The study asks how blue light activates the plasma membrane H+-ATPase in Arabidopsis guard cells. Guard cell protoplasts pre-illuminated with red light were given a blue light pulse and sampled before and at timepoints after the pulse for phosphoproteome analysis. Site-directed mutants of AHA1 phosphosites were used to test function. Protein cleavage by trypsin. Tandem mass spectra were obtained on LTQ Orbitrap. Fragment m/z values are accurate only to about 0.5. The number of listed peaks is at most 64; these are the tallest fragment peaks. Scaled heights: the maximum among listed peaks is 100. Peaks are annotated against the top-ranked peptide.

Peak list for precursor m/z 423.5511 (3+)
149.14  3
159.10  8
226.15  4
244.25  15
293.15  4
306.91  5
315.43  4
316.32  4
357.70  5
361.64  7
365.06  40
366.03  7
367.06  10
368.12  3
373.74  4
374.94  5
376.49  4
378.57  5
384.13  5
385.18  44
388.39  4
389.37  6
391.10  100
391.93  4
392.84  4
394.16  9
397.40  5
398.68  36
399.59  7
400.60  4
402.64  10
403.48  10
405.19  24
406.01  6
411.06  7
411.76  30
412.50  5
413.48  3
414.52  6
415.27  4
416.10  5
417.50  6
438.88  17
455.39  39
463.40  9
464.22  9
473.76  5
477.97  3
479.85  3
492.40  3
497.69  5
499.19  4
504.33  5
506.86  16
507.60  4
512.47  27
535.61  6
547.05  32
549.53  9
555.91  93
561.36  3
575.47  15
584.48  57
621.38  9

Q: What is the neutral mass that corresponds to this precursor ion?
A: Taking the proton mass 1.00728 off the m/z and then multiplying by 3 gives 1267.631 Da.

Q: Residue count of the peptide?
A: 11 residues in total.

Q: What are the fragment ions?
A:
391.10: prec-H3PO4^3+
555.91: y9^2+
584.48: y10^2+
512.47: y8^2+
438.88: y7^2+
506.86: y9-H3PO4^2+
244.25: y2
575.47: y10-H2O^2+
463.40: y8-H3PO4^2+
621.38: y5
394.16: y3-NH3
159.10: b2
492.40: b5

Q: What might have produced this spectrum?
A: TGSFVRPIS[+79.9663]PK 99%